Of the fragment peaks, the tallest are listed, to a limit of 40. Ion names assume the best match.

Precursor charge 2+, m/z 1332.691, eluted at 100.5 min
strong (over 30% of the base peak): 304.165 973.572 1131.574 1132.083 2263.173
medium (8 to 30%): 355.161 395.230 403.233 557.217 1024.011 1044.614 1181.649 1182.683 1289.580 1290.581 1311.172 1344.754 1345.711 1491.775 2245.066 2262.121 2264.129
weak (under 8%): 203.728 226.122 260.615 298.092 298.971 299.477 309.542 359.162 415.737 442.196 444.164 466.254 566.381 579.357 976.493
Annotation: 395.230 (y3), 579.357 (y5), 973.572 (y9), 1044.614 (y10), 1181.649 (y11), 1344.754 (y12), 1491.775 (y13), 2262.121 (y20), 1131.574 (y20(2+)), 304.165 (b2), 403.233 (b3), 355.161 (internal PQE), 442.196 (internal PQES), 557.217 (internal PQESD), 1132.083 (y20(2+) 13C)
Plausible peptides:
1. [Carbamyl]-LFVPQESDTLFYHAPPLSAITFK (prob. 90%)
Modified residues: carbamylation on the N-terminus | Elemental formula: C127H186N28O35 | Theoretical neutral mass: 2663.3635 Da | Explained intensity: 65% | Cleavages seen: 9 of 22 | Protein: Zinc finger and BTB domain-containing protein 21 (ZBTB21, Q9ULJ3) | Species: Homo sapiens

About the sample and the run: The sample originates from Homo sapiens. Experimental condition: strain: U2OS; treatment: hydroxyurea; time: 24 h; extract: His10-SUMO-2 conjugate purification (denaturing). The protease used was trypsin. Peptide fragmentation: HCD.